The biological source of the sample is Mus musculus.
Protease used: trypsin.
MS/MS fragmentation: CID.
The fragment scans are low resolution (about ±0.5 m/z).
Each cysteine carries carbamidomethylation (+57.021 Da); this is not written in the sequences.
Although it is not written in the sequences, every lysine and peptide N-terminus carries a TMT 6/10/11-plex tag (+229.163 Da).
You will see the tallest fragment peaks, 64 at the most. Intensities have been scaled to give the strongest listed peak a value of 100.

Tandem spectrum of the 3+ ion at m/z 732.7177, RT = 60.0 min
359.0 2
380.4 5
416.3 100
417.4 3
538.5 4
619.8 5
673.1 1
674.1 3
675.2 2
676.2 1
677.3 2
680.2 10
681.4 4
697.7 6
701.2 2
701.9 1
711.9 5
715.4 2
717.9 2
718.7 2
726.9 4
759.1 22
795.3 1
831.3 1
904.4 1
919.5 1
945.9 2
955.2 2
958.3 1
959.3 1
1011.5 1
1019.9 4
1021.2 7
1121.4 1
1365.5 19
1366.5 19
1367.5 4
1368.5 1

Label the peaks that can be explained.
680.2 y5+, 795.3 y6+, 1121.4 y8+, 1365.5 y10+, 359.0 b1+, 416.3 b3++, 538.5 b5++, 619.8 b6++, 759.1 b8++, 674.1 y10-H2O++, 726.9 precursor-H2O+++, 681.4 y5+ 13C, 1366.5 y10+ 13C

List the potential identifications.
{"EKDPFYYDYQTLR": "confident"}